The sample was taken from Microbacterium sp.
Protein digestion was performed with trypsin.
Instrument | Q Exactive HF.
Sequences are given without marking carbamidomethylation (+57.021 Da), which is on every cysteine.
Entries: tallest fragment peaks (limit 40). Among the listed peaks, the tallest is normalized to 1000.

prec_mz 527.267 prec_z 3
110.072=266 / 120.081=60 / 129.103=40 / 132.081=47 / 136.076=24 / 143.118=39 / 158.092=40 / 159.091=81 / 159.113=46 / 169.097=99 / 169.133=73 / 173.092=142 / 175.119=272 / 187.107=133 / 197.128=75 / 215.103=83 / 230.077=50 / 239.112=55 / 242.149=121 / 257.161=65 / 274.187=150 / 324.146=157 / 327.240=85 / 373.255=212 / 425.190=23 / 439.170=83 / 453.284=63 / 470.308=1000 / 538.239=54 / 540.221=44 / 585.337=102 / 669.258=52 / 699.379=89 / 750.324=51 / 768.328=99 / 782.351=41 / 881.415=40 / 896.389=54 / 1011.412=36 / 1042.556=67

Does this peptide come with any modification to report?
The answer is no.

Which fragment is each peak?
470.31 y4 | 175.12 y1 | 110.07 Imm-H | 373.26 y3 | 324.15 internal WH | 274.19 y2 | 187.11 a2 | 585.34 y5 | 768.33 b6 | 699.38 y6 | 439.17 internal DWH | 215.10 b2 | 159.09 Imm-W | 197.13 internal PV | 169.13 internal PV-CO | 1042.56 y9 | 257.16 y2-NH3 | 453.28 y4-NH3 | 239.11 internal HT | 538.24 b4 | 750.32 b6-H2O | 230.08 internal ND | 540.22 internal DWHT | 158.09 y1-NH3 | 881.42 b7 | 425.19 internal WHT

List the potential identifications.
VDWHTELNDPVVR (99%)

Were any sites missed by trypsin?
None present.

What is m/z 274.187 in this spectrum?
At m/z 274.187 the ion is y2, which denotes the last 2 residues (VR), charge 1+.

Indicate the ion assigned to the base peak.
Peak at m/z 470.308, assigned y4: the last 4 residues (PVVR), charge 1+.

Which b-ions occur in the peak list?
b2, b4, b6 and b7.